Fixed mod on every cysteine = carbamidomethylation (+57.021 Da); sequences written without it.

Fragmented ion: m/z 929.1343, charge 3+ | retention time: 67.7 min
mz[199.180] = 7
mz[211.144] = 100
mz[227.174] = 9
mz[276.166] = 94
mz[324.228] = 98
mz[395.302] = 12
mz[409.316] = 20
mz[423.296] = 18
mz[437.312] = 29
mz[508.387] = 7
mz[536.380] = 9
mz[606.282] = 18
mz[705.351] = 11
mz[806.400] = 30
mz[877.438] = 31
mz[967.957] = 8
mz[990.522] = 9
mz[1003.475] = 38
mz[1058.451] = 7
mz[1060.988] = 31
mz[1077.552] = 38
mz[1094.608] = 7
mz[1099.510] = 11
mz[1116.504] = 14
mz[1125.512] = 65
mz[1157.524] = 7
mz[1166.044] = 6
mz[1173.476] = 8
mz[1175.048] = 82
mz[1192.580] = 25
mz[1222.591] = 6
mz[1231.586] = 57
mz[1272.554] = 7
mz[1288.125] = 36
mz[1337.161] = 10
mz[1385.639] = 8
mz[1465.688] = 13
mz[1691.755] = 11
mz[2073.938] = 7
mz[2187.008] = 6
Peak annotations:
m/z 276.17: y2
m/z 606.28: y5
m/z 705.35: y6
m/z 806.40: y7
m/z 877.44: y8
m/z 990.52: y9
m/z 1077.55: y10
m/z 1192.58: y11
m/z 1465.69: y14
m/z 967.96: y18^2+
m/z 1003.48: y19^2+
m/z 1060.99: y20^2+
m/z 1125.51: y21^2+
m/z 1175.05: y22^2+
m/z 1231.59: y23^2+
m/z 1288.13: y24^2+
m/z 211.14: b2
m/z 324.23: b3
m/z 437.31: b4
m/z 536.38: b5
m/z 1116.50: y21-H2O^2+
m/z 1166.04: y22-H2O^2+
m/z 409.32: a4
m/z 508.39: a5
m/z 199.18: internal LL-CO
m/z 227.17: internal LL
m/z 423.30: internal PLLV
Call: LPLLVEDASRPEGTDDSLATVSQDTR
Match probability: 99%
Mods: none
Elemental formula: C116H193N33O46
Theoretical neutral mass: 2784.3777 Da
Matched intensity: 89%
Backbone bonds with an ion: 16 of 25
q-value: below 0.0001
Species: Dreissena polymorpha
Measured neutral mass: 2784.381 Da

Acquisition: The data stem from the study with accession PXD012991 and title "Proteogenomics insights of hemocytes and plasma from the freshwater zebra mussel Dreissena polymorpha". Taxonomy: Dreissena polymorpha. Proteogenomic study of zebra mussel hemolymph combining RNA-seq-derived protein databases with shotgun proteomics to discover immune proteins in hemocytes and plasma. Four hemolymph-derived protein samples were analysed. Protein digestion was performed with trypsin. The mass spectrometer used for acquisition was Q Exactive.